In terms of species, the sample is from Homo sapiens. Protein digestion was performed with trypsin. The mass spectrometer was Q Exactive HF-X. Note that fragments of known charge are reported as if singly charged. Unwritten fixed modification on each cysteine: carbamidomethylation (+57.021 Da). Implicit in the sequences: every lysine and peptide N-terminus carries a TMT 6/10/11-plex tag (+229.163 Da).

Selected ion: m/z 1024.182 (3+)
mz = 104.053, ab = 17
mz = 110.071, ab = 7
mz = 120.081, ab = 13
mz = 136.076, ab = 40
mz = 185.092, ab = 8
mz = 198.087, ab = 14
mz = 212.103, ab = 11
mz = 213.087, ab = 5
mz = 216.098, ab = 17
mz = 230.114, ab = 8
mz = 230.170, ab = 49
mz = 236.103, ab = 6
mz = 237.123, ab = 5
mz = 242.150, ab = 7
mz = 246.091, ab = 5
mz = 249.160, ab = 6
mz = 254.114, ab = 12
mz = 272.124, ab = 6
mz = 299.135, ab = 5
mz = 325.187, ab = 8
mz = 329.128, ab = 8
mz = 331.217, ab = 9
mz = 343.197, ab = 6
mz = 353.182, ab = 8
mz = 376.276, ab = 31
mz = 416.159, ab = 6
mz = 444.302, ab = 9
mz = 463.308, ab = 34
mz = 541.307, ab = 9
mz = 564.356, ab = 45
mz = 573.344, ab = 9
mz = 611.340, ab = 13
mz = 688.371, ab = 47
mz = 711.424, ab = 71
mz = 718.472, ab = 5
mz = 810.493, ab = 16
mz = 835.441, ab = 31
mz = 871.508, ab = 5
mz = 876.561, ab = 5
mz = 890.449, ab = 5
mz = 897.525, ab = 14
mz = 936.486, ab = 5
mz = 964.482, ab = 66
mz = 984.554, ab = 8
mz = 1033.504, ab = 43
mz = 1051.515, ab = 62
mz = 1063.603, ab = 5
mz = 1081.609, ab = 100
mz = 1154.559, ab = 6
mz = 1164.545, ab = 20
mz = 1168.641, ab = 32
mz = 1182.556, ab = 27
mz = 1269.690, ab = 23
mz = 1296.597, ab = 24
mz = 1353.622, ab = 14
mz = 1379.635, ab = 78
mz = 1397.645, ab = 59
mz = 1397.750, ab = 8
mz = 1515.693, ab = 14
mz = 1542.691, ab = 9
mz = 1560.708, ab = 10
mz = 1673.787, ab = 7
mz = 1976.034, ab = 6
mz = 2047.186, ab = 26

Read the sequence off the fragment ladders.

With a charge of 3+, the precursor at m/z 1024.182 amounts to 3069.524 Da as a neutral molecule.

The y ions, taken from the C-terminus, build up from water plus a proton (19.018):
y1 376.276: +357.258 = K(+229.16)
y2 463.308: +87.032 = S
y3 564.356: +101.048 = T
y4 711.424: +147.068 = F
y5 810.493: +99.069 = V
y6 897.525: +87.032 = S
y7 984.554: +87.029 = S
y8 1081.609: +97.055 = P
y9 1168.641: +87.032 = S
y10 1269.690: +101.049 = T
y11 1397.750: +128.060 = Q
MH+ - last y ion: 1672.78 = a gap, left open

The b ladder begins at 1.007 (a proton) and is read from the N-terminus:
b1 331.217: +330.210 = T with the terminal +229.16
b2 444.302: +113.085 = L/I
b3 573.344: +129.042 = E
b4 688.371: +115.027 = D
b5 835.441: +147.070 = F
b6 964.482: +129.041 = E
b7 1051.515: +87.033 = S
b8 1182.556: +131.041 = M
b9 1296.597: +114.041 = N
b10 1397.645: +101.048 = T
b11 1560.708: +163.063 = Y
b12 1673.787: +113.079 = L/I

The spectrum matches TIEDFESMNTYLQTSPSSVFTSK, whose calculated mass is 3069.526 Da. These steps cannot tell L from I.

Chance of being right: 0.99
Annotated peaks: 104.053 immonium M, 120.081 immonium F, 136.076 immonium Y, 185.092 int. SP, 198.087 int. NT-H2O, 212.103 int. QT-H2O, 216.098 int. NT, 230.114 int. QT, 230.170 intact tag, 242.150 int. LQ, 246.091 int. MN, 254.114 int. SPS-H2O, 272.124 int. SPS, 325.187 int. LQT-H2O, 331.217 b1, 343.197 int. LQT, 376.276 y1, 444.302 b2, 463.308 y2, 541.307 y8(2+), 564.356 y3, 573.344 b3, 688.371 b4, 711.424 y4, 810.493 y5, 835.441 b5, 897.525 y6, 936.486 y15-NH3(2+), 964.482 b6, 984.554 y7, 1033.504 b7-H2O, 1051.515 b7, 1063.603 y8-H2O, 1081.609 y8, 1154.559 a8, 1164.545 b8-H2O, 1168.641 y9, 1182.556 b8, 1269.690 y10, 1296.597 b9, 1379.635 b10-H2O, 1397.645 b10, 1397.750 y11, 1542.691 b11-H2O, 1560.708 b11, 1673.787 b12